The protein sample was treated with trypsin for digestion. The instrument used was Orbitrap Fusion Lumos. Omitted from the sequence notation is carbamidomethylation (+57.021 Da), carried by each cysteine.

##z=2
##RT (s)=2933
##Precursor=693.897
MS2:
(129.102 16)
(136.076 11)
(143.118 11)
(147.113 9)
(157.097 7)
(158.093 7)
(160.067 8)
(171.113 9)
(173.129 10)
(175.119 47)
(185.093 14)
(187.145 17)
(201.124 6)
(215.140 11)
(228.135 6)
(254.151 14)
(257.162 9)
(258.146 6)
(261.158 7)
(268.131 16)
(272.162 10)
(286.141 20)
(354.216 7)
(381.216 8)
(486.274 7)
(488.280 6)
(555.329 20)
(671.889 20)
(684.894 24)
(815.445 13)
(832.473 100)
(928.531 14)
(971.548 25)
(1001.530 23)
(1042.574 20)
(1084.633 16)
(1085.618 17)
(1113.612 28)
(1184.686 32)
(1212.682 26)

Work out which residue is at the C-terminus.
Residue: arginine (R).

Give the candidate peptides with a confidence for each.
(+42.01)-AATLRPYLNAVR
Reliability: almost certain

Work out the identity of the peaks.
136.08  Y immonium
143.12  int AV-CO
157.10  a2
158.09  y1-NH3
171.11  int AV
175.12  y1
185.09  b2
187.15  int TL-CO
215.14  int TL
228.14  int LN
257.16  y2-NH3
258.15  a3
268.13  b3-H2O
286.14  b3
381.22  b4-H2O
486.27  y8-NH3++
555.33  b5
684.89  prec-H2O++
815.45  b7
832.47  y7
928.53  b8
971.55  y8-NH3
1042.57  b9
1084.63  y9-NH3
1085.62  a10
1113.61  b10
1184.69  a11
1212.68  b11

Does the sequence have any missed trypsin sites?
The peptide contains none.

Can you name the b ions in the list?
b2, b3, b5, b7, b8, b9, b10 and b11.